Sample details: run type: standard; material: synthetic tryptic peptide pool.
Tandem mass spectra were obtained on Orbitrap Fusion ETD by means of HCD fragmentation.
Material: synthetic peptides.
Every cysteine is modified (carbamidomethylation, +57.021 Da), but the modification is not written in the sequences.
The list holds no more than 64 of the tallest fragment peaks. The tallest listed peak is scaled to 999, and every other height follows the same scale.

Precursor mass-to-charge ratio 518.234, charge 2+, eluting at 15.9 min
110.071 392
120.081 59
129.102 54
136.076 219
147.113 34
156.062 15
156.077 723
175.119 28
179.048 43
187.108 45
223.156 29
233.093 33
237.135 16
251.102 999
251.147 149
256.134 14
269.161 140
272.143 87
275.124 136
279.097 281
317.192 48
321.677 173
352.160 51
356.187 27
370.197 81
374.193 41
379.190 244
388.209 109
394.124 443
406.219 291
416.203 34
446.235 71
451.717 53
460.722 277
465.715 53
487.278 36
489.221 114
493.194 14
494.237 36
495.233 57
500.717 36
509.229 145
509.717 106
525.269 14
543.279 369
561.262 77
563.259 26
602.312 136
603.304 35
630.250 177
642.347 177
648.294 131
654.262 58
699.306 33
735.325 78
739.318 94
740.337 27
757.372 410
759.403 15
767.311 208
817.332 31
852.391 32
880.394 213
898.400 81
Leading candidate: DYDVHHLH
Estimated probability: 0.99
PTMs: none | Calculated monoisotopic mass: 1034.4570 Da | Share of listed intensity explained: 82% | Backbone bonds with an ion: 7 of 7 | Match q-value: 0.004
Peak identities: 251.10 a2, 156.08 y1, 394.12 b3, 757.37 y6, 110.07 immonium H, 543.28 y4, 406.22 y3, 279.10 b2, 460.72 y7^2, 379.19 y6^2, 136.08 immonium Y, 880.39 b7, 767.31 b6, 630.25 b5, 642.35 y5, 321.68 y5^2, 251.15 y2-H2O, 509.23 precursor-H2O^2, 269.16 y2, 275.12 int(HH), 489.22 int(DVHH), 388.21 y3-H2O, 509.72 precursor-NH3^2, 739.32 a6, 272.14 y4^2, 451.72 y7-H2O^2, 352.16 int(DVH), 374.19 int(VHH), 487.28 int(VHHL), 852.39 a7, 237.14 int(VH), 493.19 b4, 525.27 y4-H2O